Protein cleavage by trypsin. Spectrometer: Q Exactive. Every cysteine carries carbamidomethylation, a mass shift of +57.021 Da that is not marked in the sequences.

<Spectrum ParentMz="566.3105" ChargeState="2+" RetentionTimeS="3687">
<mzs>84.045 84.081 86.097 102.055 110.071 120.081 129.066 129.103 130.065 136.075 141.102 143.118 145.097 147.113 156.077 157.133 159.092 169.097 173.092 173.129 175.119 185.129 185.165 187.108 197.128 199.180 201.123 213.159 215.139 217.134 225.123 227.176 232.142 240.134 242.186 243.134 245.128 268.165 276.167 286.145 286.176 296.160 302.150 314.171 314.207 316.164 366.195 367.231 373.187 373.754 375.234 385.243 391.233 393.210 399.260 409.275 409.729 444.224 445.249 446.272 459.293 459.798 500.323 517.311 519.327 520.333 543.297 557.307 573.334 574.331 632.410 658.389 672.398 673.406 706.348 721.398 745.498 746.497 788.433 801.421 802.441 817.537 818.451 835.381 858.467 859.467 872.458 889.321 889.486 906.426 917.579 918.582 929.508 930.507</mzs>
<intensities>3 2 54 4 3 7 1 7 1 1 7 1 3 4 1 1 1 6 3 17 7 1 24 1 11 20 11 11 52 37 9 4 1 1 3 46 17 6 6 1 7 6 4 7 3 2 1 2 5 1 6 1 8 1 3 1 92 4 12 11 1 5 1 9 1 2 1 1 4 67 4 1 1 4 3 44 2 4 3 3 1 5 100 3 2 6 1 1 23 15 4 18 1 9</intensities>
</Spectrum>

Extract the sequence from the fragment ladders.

Charge 2+ and m/z 566.3105 put the neutral mass of the precursor at 1130.606 Da.

For the y series, read from the C-terminus and start from water plus a proton (19.018):
y1 175.119: +156.101 = R
y2 276.167: +101.048 = T
y3 375.234: +99.067 = V
y4 446.272: +71.038 = A
y5 517.311: +71.039 = A
y6 574.331: +57.020 = G
y7 721.398: +147.067 = F
y8 818.451: +97.053 = P
y9 889.486: +71.035 = A
From the last y ion up to MH+: 242.13 = a gap, perhaps E + L/I, or K + N

Take a proton (1.007) as the start and read the b series from the N-terminus:
b2 243.134: +242.127 = a gap, perhaps E + L/I, or K + N
b3 314.171: +71.037 = A

Together the steps give {242.127}APFGAAVTR, with each open stretch written as its mass.

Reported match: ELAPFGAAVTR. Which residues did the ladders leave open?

EL accounts for the 242.127 gap (calc. 242.127).
Its calculated mass is 1130.608 Da, and the precursor gives 1130.606.

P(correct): 0.99
Peak assignments: 84.045: immonium E-H2O; 86.097: immonium L/I; 102.055: a1; 120.081: immonium F; 129.066: GA internal; 141.102: AP-CO internal; 157.133: LA-CO internal; 169.097: AP internal; 173.129: VT-CO internal; 175.119: y1; 185.129: LA internal; 201.123: VT internal; 215.139: a2; 217.134: PF-CO internal; 225.123: b2-H2O; 243.134: b2; 245.128: PF internal; 276.167: y2; 286.176: a3; 296.160: b3-H2O; 302.150: PFG internal; 314.171: b3; 316.164: APF internal; 373.187: APFG internal; 375.234: y3; 393.210: b4-H2O; 409.729: y8 2+; 444.224: PFGAA internal; 445.249: y9 2+; 446.272: y4; 517.311: y5; 557.307: precursor-H2O 2+; 574.331: y6; 721.398: y7; 801.421: y8-NH3; 818.451: y8; 872.458: y9-NH3; 889.486: y9
Probable co-eluting peptide: IVTAIIKPFK [z=2] - 147.113: y1; 213.159: b2; 314.207: b3; 385.243: b4; 391.233: y3; 519.327: y4; 632.410: y5; 745.498: y6; 917.579: y8